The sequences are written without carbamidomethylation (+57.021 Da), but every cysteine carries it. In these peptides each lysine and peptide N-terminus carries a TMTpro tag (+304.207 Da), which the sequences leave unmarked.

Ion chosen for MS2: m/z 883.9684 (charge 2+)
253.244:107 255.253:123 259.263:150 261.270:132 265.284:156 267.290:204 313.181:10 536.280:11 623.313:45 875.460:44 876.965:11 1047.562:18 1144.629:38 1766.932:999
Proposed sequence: CASPPPSSNNK (high, 90%)
Matched intensity: 56%
Backbone bonds with an ion: 3 of 10
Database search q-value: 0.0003
Measured neutral mass: 1765.922 Da
Specificity: one end was not made by the enzyme
Residues the ladder does not order: C1-A2, P5-K11
What each peak is:
1766.932 prec
623.313 b(3)
875.460 prec-NH3(2+)
1144.629 y(8)
1047.562 y(7)
536.280 b(2)

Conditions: Sample from Cricetulus griseus. Sample details: run type: fraction series; strain: CHO-K1 GS; material: cells; extract: tryptic peptides, high pH reversed-phase fraction; fraction: fraction 3. Digestion protease: trypsin. Spectrometer: timsTOF Pro.